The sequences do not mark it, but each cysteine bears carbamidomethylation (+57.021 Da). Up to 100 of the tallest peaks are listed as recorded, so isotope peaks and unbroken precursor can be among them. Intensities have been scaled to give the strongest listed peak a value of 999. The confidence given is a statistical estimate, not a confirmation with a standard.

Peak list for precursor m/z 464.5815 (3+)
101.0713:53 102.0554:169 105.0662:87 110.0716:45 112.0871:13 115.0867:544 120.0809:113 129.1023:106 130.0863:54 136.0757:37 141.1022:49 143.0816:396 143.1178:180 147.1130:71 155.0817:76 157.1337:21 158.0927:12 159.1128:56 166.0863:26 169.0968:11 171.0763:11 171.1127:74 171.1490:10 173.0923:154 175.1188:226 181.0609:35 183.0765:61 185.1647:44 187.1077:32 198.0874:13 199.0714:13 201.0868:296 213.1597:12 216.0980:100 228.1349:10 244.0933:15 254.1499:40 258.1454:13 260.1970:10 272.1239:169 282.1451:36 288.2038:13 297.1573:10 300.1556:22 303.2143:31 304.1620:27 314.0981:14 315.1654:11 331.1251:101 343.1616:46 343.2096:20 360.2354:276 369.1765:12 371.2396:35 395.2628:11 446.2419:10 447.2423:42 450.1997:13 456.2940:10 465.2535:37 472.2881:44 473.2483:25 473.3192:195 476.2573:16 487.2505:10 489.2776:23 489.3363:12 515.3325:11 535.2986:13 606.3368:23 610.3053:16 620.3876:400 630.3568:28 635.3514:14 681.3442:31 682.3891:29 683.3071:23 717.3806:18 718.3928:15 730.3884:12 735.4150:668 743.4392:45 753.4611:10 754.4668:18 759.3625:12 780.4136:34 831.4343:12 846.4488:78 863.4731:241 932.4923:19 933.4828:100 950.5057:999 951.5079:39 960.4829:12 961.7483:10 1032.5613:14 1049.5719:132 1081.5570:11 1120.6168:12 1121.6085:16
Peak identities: 101.0713 imm Q, 102.0554 imm E, 112.0871 imm R-NH3, 115.0867 a2, 120.0809 imm F, 143.0816 b2, 143.1178 internal AV-CO, 158.0927 y1-NH3, 159.1128 internal VS-CO, 169.0968 internal VS-H2O, 171.1127 internal AV, 173.0923 internal AE-CO, 175.1188 y1, 183.0765 internal AE-H2O, 187.1077 internal VS, 198.0874 internal SQ-H2O, 201.0868 internal AE, 216.0980 internal SQ, 244.0933 internal QD, 258.1454 internal AVS, 272.1239 b3, 282.1451 internal EAV-H2O, 300.1556 internal EAV, 303.2143 y2, 315.1654 a4, 331.1251 internal SQD, 343.1616 b4, 343.2096 y3-NH3, 360.2354 y3, 456.2940 y4-NH3, 473.3192 y4, 620.3876 y5, 718.3928 y6-NH3, 735.4150 y6, 846.4488 y7-NH3, 863.4731 y7, 932.4923 y8-H2O, 933.4828 y8-NH3, 950.5057 y8, 951.5079 y8 iso1, 1049.5719 y9, 1120.6168 y10
Hits:
1. AAEAVSQDFIGKR 99%
Modified residues: none; Chemical formula: C60H98N18O20; Calculated mass: 1390.7205 Da; Explained intensity: 80%; Bond coverage: 11 of 12; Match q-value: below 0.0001; Source protein: Receptor expression-enhancing protein (A0A3Q0KJR0); Species: Schistosoma mansoni; Residues whose order the peaks leave open: none

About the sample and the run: Source organism: Schistosoma mansoni. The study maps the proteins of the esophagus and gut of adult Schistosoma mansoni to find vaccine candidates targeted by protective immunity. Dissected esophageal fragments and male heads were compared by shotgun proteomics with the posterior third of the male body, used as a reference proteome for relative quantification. Experimental condition: material: esophageal fragment; time: adult, 45 days after mouse infection. Cleaved with trypsin.